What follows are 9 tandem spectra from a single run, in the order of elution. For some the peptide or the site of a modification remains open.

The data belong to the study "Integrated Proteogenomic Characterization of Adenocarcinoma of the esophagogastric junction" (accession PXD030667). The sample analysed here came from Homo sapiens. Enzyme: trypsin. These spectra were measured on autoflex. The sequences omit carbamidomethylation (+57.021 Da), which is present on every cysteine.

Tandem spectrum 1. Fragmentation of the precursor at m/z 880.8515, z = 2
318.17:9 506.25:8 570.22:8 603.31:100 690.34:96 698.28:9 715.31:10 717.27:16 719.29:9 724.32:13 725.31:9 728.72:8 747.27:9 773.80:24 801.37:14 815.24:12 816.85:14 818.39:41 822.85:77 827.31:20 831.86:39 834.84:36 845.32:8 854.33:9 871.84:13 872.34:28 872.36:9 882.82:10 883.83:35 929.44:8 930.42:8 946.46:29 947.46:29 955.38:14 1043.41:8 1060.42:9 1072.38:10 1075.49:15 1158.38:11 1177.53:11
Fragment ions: 318.17 (y4); 506.25 (y6); 603.31 (y7); 690.34 (y8); 717.27 (b7-H3PO4); 724.32 (y15-H3PO4^2+); 801.37 (y9-NH3); 815.24 (b7); 818.39 (y9); 831.86 (parent-H3PO4^2+); 845.32 (b8-H3PO4); 871.84 (parent-H2O^2+); 872.34 (parent-NH3^2+); 929.44 (y10-NH3); 946.46 (y10); 947.46 (y10 M+1); 1060.42 (b10-H3PO4); 1075.49 (y11); 1158.38 (b10)
Proposed peptide: SQSS[Phospho]DTEQQSPTSGGGK
Probability correct: 55%
Other candidates: SQS[Phospho]SDTEQQSPTSGGGK, 30%; SQSSDT[Phospho]EQQSPTSGGGK, 10%; S[Phospho]QSSDTEQQSPTSGGGK, 5%
The doubt is over which residue is modified.
Neutral mass: 1759.688 Da

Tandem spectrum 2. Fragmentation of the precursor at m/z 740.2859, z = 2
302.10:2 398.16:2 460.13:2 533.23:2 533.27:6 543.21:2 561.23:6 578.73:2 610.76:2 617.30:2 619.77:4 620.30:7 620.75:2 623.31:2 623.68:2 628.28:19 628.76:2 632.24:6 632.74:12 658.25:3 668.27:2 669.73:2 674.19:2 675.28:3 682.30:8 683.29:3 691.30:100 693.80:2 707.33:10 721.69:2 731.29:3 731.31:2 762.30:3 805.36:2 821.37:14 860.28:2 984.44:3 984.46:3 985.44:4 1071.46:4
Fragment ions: 398.16 (b5-H3PO4); 533.27 (y5); 561.23 (b6-H3PO4); 619.77 (y12-NH3^2+); 620.30 (y6); 628.28 (y12^2+); 675.28 (b7-H3PO4); 691.30 (parent-H3PO4^2+); 707.33 (y7); 731.29 (parent-H2O^2+); 762.30 (b8-H3PO4); 821.37 (y8); 860.28 (b8); 984.44 (y9); 985.44 (y9 M+1); 1071.46 (y10)
Proposed peptide: GS[Phospho]PSSYNSSSSSPR
Probability correct: 90%
Other candidates: GSPS[Phospho]SYNSSSSSPR, 5%
The doubt is over which residue is modified.
Modifications: phosphorylation on S2 | Theoretical neutral mass: 1478.5675 Da | Cleavages seen: 7 of 13 | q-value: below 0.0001 | Neutral mass: 1478.557 Da

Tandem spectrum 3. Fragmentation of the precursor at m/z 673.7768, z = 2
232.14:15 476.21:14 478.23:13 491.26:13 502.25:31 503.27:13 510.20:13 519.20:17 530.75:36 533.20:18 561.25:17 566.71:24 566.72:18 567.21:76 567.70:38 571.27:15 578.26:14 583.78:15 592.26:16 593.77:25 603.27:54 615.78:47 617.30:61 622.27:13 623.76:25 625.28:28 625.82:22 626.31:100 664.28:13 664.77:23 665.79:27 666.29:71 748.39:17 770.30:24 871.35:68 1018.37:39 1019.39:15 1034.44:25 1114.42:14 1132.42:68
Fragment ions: 476.21 (b4); 502.25 (y4); 566.72 (y9^2+); 571.27 (y5-H3PO4); 664.77 (parent-H2O^2+); 770.30 (y6); 871.35 (y7); 1018.37 (y8); 1034.44 (y9-H3PO4); 1114.42 (y9-H2O); 1132.42 (y9)
Proposed peptide: TLNM[Oxidation]TTS[Phospho]PEEK
Probability correct: 95%
Other candidates: none found
Modifications: oxidation on M4 and phosphorylation on S7 | Theoretical neutral mass: 1345.5473 Da | Cleavages seen: 5 of 10 | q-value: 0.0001 | Neutral mass: 1345.539 Da

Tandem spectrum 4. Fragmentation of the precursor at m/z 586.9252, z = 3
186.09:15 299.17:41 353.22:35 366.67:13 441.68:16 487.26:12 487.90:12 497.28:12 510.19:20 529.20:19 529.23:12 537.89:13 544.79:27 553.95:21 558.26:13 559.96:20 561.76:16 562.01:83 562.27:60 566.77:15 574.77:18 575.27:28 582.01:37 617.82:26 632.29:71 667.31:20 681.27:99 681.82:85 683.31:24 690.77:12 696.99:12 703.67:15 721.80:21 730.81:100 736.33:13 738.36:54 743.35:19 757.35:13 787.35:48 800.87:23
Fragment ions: 186.09 (b2); 299.17 (b3); 529.20 (y4); 574.77 (y10-H3PO4^2+); 632.29 (y11-H3PO4^2+); 681.27 (y11^2+); 681.82 (y12-H3PO4^2+); 683.31 (y6-H3PO4); 721.80 (y12-H2O^2+); 730.81 (y12^2+); 738.36 (y13-H3PO4^2+); 787.35 (y13^2+)
Proposed peptide: ANIVDQSHLHDS[Phospho]SQK
Probability correct: 60%
Other candidates: ANIVDQSHLHDSS[Phospho]QK, 25%
The doubt is over which residue is modified.
Neutral mass: 1757.754 Da

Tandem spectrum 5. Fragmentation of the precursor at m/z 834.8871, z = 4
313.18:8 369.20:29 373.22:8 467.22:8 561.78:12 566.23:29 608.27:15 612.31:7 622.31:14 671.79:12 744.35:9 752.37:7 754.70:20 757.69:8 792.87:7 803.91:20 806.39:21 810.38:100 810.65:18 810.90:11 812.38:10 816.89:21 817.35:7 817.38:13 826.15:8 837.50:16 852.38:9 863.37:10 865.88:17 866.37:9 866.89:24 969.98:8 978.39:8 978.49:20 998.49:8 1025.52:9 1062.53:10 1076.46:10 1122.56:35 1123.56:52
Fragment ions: 369.20 (y3); 561.78 (y11^2+); 566.23 (b4); 612.31 (y12^2+); 622.31 (b12-H3PO4^2+); 803.91 (y16^2+); 810.38 (y8); 816.89 (b17-H3PO4^2+); 863.37 (b7); 865.88 (b17^2+); 969.98 (y20^2+); 978.49 (b9-H3PO4); 998.49 (y21^2+); 1025.52 (y10); 1062.53 (y23^2+); 1076.46 (b9); 1122.56 (y11)
Proposed peptide: RS[Phospho]LEPAENVHGAGGGAFPASQTPSKPASADGHR
Probability correct: 90%
Other candidates: none found
Modifications: phosphorylation on S2 | Theoretical neutral mass: 3335.5433 Da | Cleavages seen: 12 of 32 | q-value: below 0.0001 | Neutral mass: 3335.519 Da

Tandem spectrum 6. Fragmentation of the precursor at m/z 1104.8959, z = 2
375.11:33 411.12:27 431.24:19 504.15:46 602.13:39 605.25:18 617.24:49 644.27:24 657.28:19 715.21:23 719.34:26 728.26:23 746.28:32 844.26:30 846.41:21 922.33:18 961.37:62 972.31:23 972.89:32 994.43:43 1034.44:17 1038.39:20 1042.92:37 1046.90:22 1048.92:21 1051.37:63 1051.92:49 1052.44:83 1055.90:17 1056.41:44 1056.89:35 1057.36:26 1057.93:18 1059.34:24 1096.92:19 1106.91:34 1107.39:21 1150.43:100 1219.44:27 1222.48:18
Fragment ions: 375.11 (y4-H3PO4); 504.15 (y5-H3PO4); 602.13 (y5); 617.24 (y6-H3PO4); 715.21 (y6); 746.28 (y7-H3PO4); 844.26 (y7); 922.33 (b8); 961.37 (y9-H3PO4); 972.31 (y8); 1051.37 (b9); 1055.90 (parent-H3PO4^2+); 1059.34 (y9); 1150.43 (b10); 1219.44 (b11-H2O)
Proposed peptide: IHSNS[Phospho]SSEEVSQELES[Phospho]DDG
Probability correct: 25%
Other candidates: IHSNSS[Phospho]SEEVSQELES[Phospho]DDG, 25%; IHS[Phospho]NSSSEEVSQELES[Phospho]DDG, 20%; IHSNSSS[Phospho]EEVSQELES[Phospho]DDG, 20%; anything else, 10%
The doubt is over which residue is modified.
Neutral mass: 2207.777 Da

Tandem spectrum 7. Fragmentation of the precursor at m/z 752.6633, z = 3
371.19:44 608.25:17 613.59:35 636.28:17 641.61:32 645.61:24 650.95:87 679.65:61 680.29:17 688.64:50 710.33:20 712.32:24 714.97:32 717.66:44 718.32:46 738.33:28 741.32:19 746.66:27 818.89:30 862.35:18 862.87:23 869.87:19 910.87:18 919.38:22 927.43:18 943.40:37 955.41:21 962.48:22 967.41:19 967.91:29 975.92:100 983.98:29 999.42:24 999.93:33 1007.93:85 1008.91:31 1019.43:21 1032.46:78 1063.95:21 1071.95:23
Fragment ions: 371.19 (b3); 714.97 (y17^3+); 746.66 (parent-H2O^3+); 862.35 (b13^2+); 869.87 (y14^2+); 910.87 (b14-NH3^2+); 919.38 (b14^2+); 943.40 (y15^2+); 967.41 (b15-NH3^2+); 967.91 (b15-NH3^2+ M+1); 975.92 (b15^2+); 999.42 (y16-NH3^2+); 999.93 (y16-NH3^2+ M+1); 1007.93 (y16^2+); 1032.46 (b16^2+); 1071.95 (y17^2+)
Proposed peptide: IQEFCNLHQS[Phospho]KEENLISS
Probability correct: 90%
Other candidates: none found
Modifications: phosphorylation on S10 | Theoretical neutral mass: 2254.9930 Da | Cleavages seen: 8 of 17 | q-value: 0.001 | Neutral mass: 2254.968 Da

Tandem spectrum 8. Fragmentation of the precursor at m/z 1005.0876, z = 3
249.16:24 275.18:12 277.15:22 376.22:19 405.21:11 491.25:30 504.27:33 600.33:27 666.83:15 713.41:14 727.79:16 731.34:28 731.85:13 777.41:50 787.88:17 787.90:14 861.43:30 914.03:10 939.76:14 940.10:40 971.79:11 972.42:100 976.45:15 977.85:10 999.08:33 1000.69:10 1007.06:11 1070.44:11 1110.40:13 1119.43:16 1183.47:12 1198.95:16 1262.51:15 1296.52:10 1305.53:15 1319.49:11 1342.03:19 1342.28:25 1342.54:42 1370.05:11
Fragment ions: 249.16 (a2); 277.15 (b2); 376.22 (b3); 491.25 (b4); 504.27 (y4); 600.33 (y5-NH3); 666.83 (b13^2+); 727.79 (y12-H3PO4^2+); 731.34 (b14^2+); 777.41 (b7); 787.88 (b15^2+); 861.43 (y7); 972.42 (parent-H3PO4^3+); 976.45 (y8); 977.85 (y16^2+); 999.08 (parent-H2O^3+); 1110.40 (y19-NH3^2+); 1198.95 (b21^2+); 1296.52 (b23-NH3^2+); 1319.49 (y23^2+)
Proposed peptide: YLVDGTKPNAGSEEIS[Phospho]S[Phospho]EDDELVEEK
Probability correct: 85%
Other candidates: anything else, 15%
Modifications: phosphorylation on S16 and phosphorylation on S17 | Theoretical neutral mass: 3012.2414 Da | Cleavages seen: 12 of 25 | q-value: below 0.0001 | Neutral mass: 3012.241 Da

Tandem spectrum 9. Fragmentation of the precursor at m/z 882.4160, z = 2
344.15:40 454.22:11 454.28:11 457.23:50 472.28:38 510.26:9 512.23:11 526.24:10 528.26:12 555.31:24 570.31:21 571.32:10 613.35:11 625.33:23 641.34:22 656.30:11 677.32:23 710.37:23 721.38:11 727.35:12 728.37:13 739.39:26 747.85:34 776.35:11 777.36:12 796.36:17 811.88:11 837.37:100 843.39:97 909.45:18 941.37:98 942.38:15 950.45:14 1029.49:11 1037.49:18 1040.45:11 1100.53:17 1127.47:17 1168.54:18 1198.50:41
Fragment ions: 472.28 (y4); 555.31 (y5-H3PO4); 727.35 (b8); 739.39 (y7-H3PO4); 796.36 (b9-H2O); 837.37 (y7); 909.45 (b10-H2O); 950.45 (y8); 1037.49 (y9); 1168.54 (y10)
Proposed peptide: AAAGPLDMSLPST[Phospho]PDIK
Probability correct: 75%
Other candidates: AAAGPLDMSLPS[Phospho]TPDIK, 15%
The doubt is over which residue is modified.
Neutral mass: 1762.817 Da